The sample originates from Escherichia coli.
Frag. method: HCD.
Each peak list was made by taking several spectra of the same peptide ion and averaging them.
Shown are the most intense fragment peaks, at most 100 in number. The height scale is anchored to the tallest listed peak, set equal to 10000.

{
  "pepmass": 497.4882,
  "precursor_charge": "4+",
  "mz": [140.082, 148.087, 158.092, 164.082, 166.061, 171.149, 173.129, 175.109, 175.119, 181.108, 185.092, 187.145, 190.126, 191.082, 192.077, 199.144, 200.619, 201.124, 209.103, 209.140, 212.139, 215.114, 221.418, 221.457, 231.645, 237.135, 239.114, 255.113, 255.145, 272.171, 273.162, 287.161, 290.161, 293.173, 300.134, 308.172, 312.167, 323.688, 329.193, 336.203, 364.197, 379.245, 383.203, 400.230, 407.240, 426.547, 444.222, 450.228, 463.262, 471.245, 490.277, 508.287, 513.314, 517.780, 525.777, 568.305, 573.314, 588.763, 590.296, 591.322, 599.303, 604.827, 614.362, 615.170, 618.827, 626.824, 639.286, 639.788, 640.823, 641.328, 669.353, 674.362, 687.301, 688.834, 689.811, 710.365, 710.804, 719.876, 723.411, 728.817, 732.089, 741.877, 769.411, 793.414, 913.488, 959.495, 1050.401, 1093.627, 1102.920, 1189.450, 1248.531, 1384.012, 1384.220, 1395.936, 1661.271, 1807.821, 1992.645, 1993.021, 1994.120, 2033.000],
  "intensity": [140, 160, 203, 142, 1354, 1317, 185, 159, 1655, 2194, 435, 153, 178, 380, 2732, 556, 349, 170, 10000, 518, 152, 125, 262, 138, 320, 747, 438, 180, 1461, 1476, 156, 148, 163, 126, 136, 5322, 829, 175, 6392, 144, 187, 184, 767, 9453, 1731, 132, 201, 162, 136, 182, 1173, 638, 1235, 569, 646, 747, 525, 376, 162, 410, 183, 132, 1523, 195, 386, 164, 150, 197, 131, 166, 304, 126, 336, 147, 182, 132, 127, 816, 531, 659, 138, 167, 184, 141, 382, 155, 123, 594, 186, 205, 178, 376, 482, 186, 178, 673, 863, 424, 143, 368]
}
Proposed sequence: HAHVVT[Phospho]TTTH[Phospho]KTLAGPR (uncertain, 40%); or HAHVVTT[Phospho]TTH[Phospho]KTLAGPR (outside chance, 25%); or HAHVVTTT[Phospho]TH[Phospho]KTLAGPR (outside chance, 20%); or HAHVVTTTT[Phospho]H[Phospho]KTLAGPR (outside chance, 15%)
Positional isomers that this scan does not fully resolve.
Protein match: Serine hydroxymethyltransferase (glyA, P0A825)
Position in protein: 219-235
Species: Escherichia coli
Fragment assignments for the first candidate: 175.119 (y1+), 272.171 (y2+), 329.193 (y3+), 400.230 (y4+), 200.619 (y4++), 513.314 (y5+), 614.362 (y6+), 209.103 (b2+), 158.092 (y1-NH3+), 255.145 (y2-NH3+), 312.167 (y3-NH3+), 383.203 (y4-NH3+), 471.245 (y8-H2O++), 728.817 (b12-H2O++), 181.108 (a2+), 171.149 (internal-VV-CO), 199.144 (internal-VV), 209.140 (internal-HV-CO), 237.135 (internal-HV), 308.172 (internal-AHV), 336.203 (internal-HVV), 407.240 (internal-AHVV), 201.124 (y4++ M+1)